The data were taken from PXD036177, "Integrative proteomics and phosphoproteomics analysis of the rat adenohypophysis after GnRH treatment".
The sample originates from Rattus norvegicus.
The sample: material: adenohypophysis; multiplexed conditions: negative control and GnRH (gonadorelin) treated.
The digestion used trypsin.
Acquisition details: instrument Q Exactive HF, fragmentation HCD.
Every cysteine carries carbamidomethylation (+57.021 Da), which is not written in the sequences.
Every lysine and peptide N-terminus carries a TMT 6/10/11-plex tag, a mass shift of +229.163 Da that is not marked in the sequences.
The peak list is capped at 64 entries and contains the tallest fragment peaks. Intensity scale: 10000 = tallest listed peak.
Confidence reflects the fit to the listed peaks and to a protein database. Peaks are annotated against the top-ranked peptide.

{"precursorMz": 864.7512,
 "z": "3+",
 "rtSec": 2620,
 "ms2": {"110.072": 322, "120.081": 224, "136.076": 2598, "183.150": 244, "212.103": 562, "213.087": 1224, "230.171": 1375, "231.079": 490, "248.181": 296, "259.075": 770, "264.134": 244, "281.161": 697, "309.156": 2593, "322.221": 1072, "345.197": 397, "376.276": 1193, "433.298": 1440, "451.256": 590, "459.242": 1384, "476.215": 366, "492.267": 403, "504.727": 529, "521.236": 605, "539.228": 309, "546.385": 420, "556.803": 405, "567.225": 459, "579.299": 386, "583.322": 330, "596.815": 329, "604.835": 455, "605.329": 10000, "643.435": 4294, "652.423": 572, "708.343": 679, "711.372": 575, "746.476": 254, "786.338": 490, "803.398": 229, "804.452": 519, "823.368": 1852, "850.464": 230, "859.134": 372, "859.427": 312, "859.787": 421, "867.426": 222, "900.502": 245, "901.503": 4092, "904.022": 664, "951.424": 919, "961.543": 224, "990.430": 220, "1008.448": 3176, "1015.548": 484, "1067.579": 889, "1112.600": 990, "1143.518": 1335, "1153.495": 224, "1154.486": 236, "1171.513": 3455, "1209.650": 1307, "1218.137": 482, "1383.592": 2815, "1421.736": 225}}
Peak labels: no ion series assigned
Candidates: no reliable match
Neutral mass: 2591.232 Da